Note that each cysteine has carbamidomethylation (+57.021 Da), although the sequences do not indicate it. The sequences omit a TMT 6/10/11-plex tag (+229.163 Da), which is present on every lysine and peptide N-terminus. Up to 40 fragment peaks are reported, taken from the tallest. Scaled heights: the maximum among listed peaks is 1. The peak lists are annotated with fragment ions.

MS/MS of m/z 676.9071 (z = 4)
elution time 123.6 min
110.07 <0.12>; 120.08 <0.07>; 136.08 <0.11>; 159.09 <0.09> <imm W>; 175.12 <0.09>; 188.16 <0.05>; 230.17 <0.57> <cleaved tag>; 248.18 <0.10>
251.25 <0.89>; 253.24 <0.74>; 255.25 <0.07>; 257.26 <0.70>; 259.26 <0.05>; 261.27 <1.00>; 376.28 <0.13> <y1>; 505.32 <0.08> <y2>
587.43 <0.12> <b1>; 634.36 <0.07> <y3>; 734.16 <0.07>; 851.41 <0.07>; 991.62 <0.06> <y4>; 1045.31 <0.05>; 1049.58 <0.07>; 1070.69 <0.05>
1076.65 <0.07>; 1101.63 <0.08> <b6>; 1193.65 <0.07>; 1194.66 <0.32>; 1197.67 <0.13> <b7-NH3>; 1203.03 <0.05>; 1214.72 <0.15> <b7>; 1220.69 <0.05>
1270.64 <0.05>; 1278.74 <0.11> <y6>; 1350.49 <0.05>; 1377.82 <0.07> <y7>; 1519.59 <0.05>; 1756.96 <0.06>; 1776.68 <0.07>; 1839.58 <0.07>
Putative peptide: KPSSDQLIVTWKEEK
P(correct): 99%
Next best: nothing close
Elemental formula: C112[13C]16H210N24[15N]4O34; Precursor mass error: +0.4 ppm; Cleavages seen: 9 of 14; Protein match: Protein FAM91A1 (MGAL_10B019021, A0A8B6C1B5); Residues: 322-336; Observed mass: 2703.599 Da

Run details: Species sampled: Mytilus galloprovincialis. Experimental condition: run type: fraction series; material: gills; mixed conditions: control, solvent control (acetone) and TDCPP 10 µg/L at 7 and 28 days; extract: high pH reversed-phase peptide fraction; fraction: fraction 7. Protease used: trypsin. The mass spectrometer was LTQ Orbitrap Elite.